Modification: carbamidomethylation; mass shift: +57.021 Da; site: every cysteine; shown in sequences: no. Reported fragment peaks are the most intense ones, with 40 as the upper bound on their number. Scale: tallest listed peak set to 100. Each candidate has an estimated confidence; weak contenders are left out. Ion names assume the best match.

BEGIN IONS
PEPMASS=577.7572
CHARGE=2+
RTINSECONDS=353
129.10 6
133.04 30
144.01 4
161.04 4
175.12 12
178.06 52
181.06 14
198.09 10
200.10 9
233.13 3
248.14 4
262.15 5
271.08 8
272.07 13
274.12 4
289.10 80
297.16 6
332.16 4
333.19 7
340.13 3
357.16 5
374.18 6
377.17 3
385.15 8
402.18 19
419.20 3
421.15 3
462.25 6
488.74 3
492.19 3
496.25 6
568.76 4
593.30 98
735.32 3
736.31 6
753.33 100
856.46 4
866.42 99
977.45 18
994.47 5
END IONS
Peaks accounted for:
y1 175.12
y2 262.15
y3 333.19
y4 496.25
y5 593.30
y5²⁺ 297.16
y6 753.33
y6²⁺ 377.17
y7 866.42
y8 994.47
b2 289.10
b3 402.18
y6-H2O 735.32
y6-NH3 736.31
y8-NH3 977.45
y8-H2O²⁺ 488.74
b2-H2O 271.08
b2-NH3 272.07
b3-NH3 385.15
a1 133.04
a3 374.18
internal IC 274.12
internal PYA 332.16
internal CPY 421.15
internal CPYA 492.19
Top candidate: CQICPYASR, leaning; CQLCPYASR, doubtful
The I/L forms fit the peaks equally well.

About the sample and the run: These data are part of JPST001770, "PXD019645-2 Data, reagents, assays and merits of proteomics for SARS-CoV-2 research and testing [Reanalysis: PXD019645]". The digestion used trypsin. Instrument for these spectra: Orbitrap Fusion Lumos.